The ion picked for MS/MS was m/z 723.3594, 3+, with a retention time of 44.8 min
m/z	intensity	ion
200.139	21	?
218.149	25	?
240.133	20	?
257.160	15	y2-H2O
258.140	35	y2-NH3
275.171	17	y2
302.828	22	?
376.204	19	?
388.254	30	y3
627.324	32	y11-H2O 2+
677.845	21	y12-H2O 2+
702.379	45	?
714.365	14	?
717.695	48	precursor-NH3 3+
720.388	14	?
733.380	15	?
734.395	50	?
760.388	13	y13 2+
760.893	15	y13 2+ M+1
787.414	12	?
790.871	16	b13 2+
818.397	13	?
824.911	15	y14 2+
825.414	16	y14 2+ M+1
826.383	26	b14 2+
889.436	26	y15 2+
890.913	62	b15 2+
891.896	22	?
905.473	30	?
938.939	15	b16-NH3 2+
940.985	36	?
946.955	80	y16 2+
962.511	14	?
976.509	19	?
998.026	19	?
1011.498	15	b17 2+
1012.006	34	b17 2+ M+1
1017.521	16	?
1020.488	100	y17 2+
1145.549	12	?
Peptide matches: {"KFDEEFTARQEAQAELQK": "confident"}
Modified residues: none; Matched intensity: 59%; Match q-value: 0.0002; Protein match: Protein diaphanous homolog 2 (Diaph2, O70566); Measured neutral mass: 2167.056 Da; Order not shown by the fragments: F6-Q13

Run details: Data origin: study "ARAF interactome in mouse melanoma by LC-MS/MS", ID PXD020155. Sample species: Mus musculus. Conditions of this sample: strain: NRAS-mutated mouse melanoma cells; material: cultured melanoma cells; medium: HAM F-12 with 10% fetal bovine serum; extract: anti-ARAF immunoprecipitation, on-bead tryptic digest. The protease used was trypsin. Spectra were recorded on Q Exactive HF-X using HCD fragmentation.